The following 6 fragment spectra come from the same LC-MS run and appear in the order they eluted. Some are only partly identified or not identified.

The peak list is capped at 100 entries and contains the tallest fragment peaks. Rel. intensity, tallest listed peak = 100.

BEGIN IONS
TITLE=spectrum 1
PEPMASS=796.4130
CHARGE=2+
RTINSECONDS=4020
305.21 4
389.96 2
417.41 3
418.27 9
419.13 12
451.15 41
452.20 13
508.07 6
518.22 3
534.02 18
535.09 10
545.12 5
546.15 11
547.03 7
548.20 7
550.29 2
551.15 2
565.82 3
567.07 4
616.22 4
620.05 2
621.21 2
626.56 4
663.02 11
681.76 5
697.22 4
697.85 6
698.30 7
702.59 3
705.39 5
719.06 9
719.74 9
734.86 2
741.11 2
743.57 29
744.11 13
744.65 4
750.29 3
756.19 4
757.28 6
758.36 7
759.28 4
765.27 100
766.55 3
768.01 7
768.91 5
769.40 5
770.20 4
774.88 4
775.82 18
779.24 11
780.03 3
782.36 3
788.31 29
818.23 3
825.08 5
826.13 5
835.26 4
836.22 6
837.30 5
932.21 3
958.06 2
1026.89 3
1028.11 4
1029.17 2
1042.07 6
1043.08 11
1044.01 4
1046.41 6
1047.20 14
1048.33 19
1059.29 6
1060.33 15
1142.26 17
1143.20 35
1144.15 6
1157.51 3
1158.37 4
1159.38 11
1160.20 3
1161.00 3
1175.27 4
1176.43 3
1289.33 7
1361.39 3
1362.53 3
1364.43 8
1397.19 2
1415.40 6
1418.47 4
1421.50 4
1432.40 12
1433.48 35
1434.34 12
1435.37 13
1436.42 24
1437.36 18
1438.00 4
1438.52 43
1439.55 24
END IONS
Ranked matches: unassigned

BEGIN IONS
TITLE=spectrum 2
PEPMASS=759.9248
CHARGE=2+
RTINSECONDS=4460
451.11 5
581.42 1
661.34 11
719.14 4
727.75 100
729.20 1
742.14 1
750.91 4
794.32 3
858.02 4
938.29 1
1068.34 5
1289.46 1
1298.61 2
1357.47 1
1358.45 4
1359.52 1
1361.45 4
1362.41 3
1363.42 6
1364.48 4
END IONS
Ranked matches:
1) (tmtpro)-M(ox)ENYPLK(tmtpro) [35%]
Annotation: 451.11 (y1), 661.34 (y3), 750.91 (p-H2O 2+), 858.02 (b4), 1068.34 (b6)

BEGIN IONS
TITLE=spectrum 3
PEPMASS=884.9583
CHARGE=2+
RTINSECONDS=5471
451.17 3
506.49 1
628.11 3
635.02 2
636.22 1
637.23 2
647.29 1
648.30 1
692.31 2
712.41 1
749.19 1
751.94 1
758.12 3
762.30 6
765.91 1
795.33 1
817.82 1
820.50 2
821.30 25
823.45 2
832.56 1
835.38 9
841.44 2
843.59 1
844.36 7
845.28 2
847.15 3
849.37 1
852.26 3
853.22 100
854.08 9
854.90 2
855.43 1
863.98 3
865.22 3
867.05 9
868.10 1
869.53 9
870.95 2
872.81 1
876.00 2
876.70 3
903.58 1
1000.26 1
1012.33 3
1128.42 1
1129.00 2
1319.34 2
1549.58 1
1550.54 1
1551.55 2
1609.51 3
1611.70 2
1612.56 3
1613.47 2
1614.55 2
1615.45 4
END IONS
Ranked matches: not identified

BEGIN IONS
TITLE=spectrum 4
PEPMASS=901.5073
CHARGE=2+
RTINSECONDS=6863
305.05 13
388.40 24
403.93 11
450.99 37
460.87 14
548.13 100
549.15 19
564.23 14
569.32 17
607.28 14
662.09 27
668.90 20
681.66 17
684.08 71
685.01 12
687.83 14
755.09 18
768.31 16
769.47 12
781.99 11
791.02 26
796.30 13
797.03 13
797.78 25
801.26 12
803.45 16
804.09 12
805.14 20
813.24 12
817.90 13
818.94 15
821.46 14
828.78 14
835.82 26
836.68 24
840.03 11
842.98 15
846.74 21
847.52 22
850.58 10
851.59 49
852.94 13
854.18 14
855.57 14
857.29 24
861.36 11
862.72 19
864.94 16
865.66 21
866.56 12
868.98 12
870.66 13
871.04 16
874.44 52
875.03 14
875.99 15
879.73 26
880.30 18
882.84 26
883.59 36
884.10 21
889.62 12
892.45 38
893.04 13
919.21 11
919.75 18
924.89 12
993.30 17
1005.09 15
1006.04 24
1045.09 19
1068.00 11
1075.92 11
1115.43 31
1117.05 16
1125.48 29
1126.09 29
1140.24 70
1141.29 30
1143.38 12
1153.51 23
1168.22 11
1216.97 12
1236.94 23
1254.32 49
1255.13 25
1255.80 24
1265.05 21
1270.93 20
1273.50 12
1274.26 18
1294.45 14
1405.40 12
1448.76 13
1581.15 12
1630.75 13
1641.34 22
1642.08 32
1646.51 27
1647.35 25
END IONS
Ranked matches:
1) (tmtpro)-TYDITLENPK(tmtpro) [40%]
Annotation: 450.99 (y1), 548.13 (y2), 549.15 (y2 13C), 662.09 (y3), 684.08 (b3), 685.01 (b3 13C), 791.02 (y4), 797.03 (b4), 892.45 (p-H2O 2+), 993.30 (b6-H2O), 1140.24 (b7), 1141.29 (b7 13C), 1254.32 (b8), 1255.13 (b8 13C)

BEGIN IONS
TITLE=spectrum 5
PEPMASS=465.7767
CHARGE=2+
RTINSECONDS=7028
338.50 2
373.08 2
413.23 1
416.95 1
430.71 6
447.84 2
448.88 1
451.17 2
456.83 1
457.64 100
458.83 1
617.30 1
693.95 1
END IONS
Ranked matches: unidentified

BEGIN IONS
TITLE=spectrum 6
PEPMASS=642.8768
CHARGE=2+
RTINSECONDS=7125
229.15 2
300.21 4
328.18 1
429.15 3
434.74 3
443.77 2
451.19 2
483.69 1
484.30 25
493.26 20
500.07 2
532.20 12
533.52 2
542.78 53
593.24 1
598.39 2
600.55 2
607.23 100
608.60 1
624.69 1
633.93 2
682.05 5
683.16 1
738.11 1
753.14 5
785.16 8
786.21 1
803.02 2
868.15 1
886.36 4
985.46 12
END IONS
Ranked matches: not identified

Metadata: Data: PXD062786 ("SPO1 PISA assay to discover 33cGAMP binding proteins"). Sample source (organism): Bacillus phage SPO1. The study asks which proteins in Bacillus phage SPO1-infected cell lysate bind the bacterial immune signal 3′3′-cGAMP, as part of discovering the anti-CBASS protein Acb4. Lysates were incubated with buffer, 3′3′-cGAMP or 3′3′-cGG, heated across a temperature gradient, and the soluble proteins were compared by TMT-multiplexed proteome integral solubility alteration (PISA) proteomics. The proteins underwent trypsin digestion. Peptides were fragmented with CID and the spectra were recorded on Orbitrap Eclipse. Fragment masses are of low resolution, good to about 0.5 m/z.